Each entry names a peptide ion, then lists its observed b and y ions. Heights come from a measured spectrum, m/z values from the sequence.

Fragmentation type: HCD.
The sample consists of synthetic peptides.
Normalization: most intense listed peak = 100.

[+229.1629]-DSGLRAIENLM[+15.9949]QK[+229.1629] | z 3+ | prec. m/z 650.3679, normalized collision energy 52
> 345.20: 59 "b1"
> 376.28: 58 "y1"
> 379.72: 40 "b5++"
> 415.24: 9 "b6++"
> 432.23: 25 "b2"
> 471.78: 7 "b7++"
> 489.25: 100 "b3"
> 504.33: 24 "y2"
> 536.30: 30 "b8++"
> 593.32: 28 "b9++"
> 602.33: 57 "b4"
> 758.44: 6 "b5"
> 759.44: 6 "y11++"
> 829.47: 3 "b6"
> 1071.60: 7 "b8"
> 1185.64: 6 "b9"
> 1298.73: 3 "b10"

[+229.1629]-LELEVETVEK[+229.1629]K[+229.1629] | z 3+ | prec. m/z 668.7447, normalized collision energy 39
> 343.25: 75 "b1"
> 367.27: 58 "y2++"
> 376.28: 69 "y1"
> 431.79: 27 "y3++"
> 472.30: 100 "b2"
> 481.33: 21 "y4++"
> 531.85: 54 "y5++"
> 585.38: 41 "b3"
> 596.37: 20 "y6++"
> 645.91: 43 "y7++"
> 710.43: 25 "y8++"
> 714.42: 84 "b4"
> 733.53: 21 "y2"
> 766.97: 34 "y9++"
> 813.49: 30 "b5"
> 814.98: 13 "b10++"
> 831.49: 35 "y10++"
> 862.58: 24 "y3"
> 942.53: 27 "b6"
> 961.64: 12 "y4"
> 1043.58: 12 "b7"
> 1062.69: 15 "y5"
> 1142.65: 4 "b8"
> 1191.73: 12 "y6"
> 1271.69: 8 "b9"
> 1290.80: 6 "y7"
> 1419.85: 3 "y8"

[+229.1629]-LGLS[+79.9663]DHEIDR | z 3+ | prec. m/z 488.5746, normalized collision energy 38
> 175.12: 85 "y1"
> 290.15: 15 "y2"
> 335.17: 43 "y5++"
> 343.25: 18 "b1"
> 392.68: 2 "y6++"
> 400.28: 32 "b2"
> 403.23: 80 "y3"
> 513.36: 10 "b3"
> 532.27: 100 "y4"
> 669.33: 15 "y5"
> 784.36: 1 "y6"

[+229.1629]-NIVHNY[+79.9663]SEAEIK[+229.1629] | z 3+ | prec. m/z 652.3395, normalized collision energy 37
> 344.21: 17 "b1"
> 347.22: 50 "b4++"
> 376.28: 75 "y1"
> 404.24: 70 "b5++"
> 457.30: 47 "b2"
> 489.36: 51 "y2"
> 525.75: 67 "b6++"
> 556.37: 100 "b3"
> 569.27: 21 "b7++"
> 618.40: 42 "y3"
> 633.79: 28 "b8++"
> 669.31: 20 "b9++"
> 689.44: 52 "y4"
> 693.42: 29 "b4"
> 700.33: 11 "y9++"
> 733.83: 14 "b10++"
> 807.47: 5 "b5"
> 818.48: 18 "y5"
> 905.51: 31 "y6"
> 1148.54: 8 "y7"
> 1262.59: 5 "y8"

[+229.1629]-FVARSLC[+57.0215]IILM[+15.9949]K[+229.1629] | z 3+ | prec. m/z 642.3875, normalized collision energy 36
> 318.70: 7 "y3++"
> 352.23: 25 "b4++"
> 376.28: 61 "y1"
> 377.24: 18 "b1"
> 395.74: 13 "b5++"
> 452.28: 9 "b6++"
> 476.31: 11 "b2"
> 523.31: 27 "y2"
> 532.30: 53 "b7++"
> 547.34: 9 "b3"
> 588.84: 64 "b8++"
> 645.38: 100 "b9++"
> 701.93: 69 "b10++"
> 703.45: 3 "b4"
> 725.43: 4 "y10++"
> 749.48: 16 "y4"
> 774.96: 17 "y11++"
> 862.56: 4 "y5"
> 1022.59: 5 "y6"
> 1063.59: 6 "b7"
> 1176.68: 19 "b8"
> 1289.76: 17 "b9"
> 1402.84: 10 "b10"
> 1548.92: 7 "y11"
> 1549.88: 8 "b11"

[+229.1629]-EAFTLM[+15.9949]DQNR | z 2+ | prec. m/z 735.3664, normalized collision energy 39
> 175.12: 37 "y1"
> 289.16: 7 "y2"
> 359.21: 56 "b1"
> 417.22: 100 "y3"
> 430.25: 43 "b2"
> 532.25: 10 "y4"
> 577.32: 30 "b3"
> 678.37: 39 "b4"
> 791.45: 18 "b5"
> 1053.51: 2 "b7"

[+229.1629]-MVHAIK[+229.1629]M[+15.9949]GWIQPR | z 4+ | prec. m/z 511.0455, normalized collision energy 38
> 175.12: 9 "y1"
> 272.17: 11 "y2"
> 299.17: 100 "b3++"
> 334.69: 42 "b4++"
> 361.21: 24 "b1"
> 380.24: 21 "b6+++"
> 391.23: 5 "b5++"
> 400.23: 12 "y3"
> 429.26: 5 "b7+++"
> 448.26: 5 "b8+++"
> 460.28: 78 "b2"
> 510.29: 2 "b9+++"
> 513.31: 24 "y4"
> 527.97: 2 "y11+++"
> 569.86: 6 "b6++"
> 597.34: 18 "b3"
> 630.86: 15 "y8++"
> 643.38: 3 "b7++"
> 668.38: 12 "b4"
> 671.89: 2 "b8++"
> 687.40: 7 "y9++"
> 699.39: 7 "y5"
> 722.92: 8 "y10++"
> 756.42: 18 "y6"
> 781.46: 2 "b5"
> 903.45: 2 "y7"

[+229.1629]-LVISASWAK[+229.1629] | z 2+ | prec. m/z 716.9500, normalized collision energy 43
> 343.25: 100 "b1"
> 376.28: 36 "y1"
> 442.32: 63 "b2"
> 447.31: 28 "y2"
> 555.41: 20 "b3"
> 633.39: 11 "y3"
> 642.44: 15 "b4"
> 713.48: 9 "b5"
> 720.42: 12 "y4"
> 791.46: 6 "y5"
> 800.51: 9 "b6"
> 878.49: 10 "y6"
> 986.59: 1 "b7"
> 991.58: 6 "y7"
> 1057.62: 2 "b8"
> 1090.65: 3 "y8"

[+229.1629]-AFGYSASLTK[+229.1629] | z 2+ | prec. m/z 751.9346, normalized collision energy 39
> 301.21: 100 "b1"
> 376.28: 51 "y1"
> 448.28: 29 "b2"
> 477.32: 35 "y2"
> 505.30: 27 "b3"
> 590.41: 12 "y3"
> 668.36: 18 "b4"
> 677.44: 18 "y4"
> 748.48: 12 "y5"
> 755.39: 17 "b5"
> 826.43: 12 "b6"
> 835.51: 16 "y6"
> 913.46: 16 "b7"
> 998.57: 7 "y7"
> 1026.55: 6 "b8"
> 1055.59: 10 "y8"
> 1127.59: 4 "b9"
> 1202.66: 7 "y9"

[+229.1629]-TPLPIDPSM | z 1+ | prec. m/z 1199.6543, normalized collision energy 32
> 237.09: 1 "y2"
> 331.22: 29 "b1"
> 334.14: 9 "y3"
> 428.27: 2 "b2"
> 449.17: 6 "y4"
> 541.35: 52 "b3"
> 638.41: 3 "b4"
> 659.31: 21 "y6"
> 751.49: 13 "b5"
> 772.39: 2 "y7"
> 866.52: 100 "b6"
> 869.44: 9 "y8"
> 1050.60: 2 "b8"